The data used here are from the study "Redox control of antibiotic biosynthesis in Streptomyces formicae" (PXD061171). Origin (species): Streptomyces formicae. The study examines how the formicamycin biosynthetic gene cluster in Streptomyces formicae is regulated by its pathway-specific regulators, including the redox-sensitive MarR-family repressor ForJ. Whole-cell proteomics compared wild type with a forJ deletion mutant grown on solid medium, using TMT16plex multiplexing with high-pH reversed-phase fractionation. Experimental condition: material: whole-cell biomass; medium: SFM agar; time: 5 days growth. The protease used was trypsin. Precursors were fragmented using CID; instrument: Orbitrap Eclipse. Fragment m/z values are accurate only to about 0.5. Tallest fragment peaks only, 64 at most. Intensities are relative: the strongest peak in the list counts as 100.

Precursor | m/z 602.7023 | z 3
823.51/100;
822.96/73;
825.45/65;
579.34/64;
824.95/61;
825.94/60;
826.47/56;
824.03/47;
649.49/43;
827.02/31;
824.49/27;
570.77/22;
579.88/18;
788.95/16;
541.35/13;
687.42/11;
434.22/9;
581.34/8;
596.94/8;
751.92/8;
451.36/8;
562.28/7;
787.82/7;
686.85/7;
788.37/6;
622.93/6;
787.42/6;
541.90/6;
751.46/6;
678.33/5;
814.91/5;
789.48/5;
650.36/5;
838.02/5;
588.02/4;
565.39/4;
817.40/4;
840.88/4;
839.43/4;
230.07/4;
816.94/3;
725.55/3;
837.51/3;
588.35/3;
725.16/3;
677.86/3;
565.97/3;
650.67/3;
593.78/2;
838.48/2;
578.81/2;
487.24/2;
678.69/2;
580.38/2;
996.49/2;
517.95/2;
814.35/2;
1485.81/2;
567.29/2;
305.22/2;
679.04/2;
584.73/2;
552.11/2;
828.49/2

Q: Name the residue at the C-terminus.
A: K = lysine.

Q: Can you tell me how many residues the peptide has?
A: 7 amino acid residues.

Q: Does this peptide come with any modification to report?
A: Yes, the peptide is modified: a TMTpro tag on the N-terminus, a TMTpro tag on K4 and a TMTpro tag on K7.

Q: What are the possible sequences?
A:
#1 (tmtpro)-EQYK(tmtpro)PTK(tmtpro)	confident

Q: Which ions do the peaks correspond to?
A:
- 434.22: b1+
- 451.36: y1+
- 541.35: y4++
- 562.28: b2+
- 570.77: b4-H2O++ or b4-NH3++
- 579.34: b4++
- 596.94: parent-H2O+++
- 622.93: y5++
- 649.49: y3+
- 650.36: y3+ isotope
- 687.42: y6++
- 725.55: b3+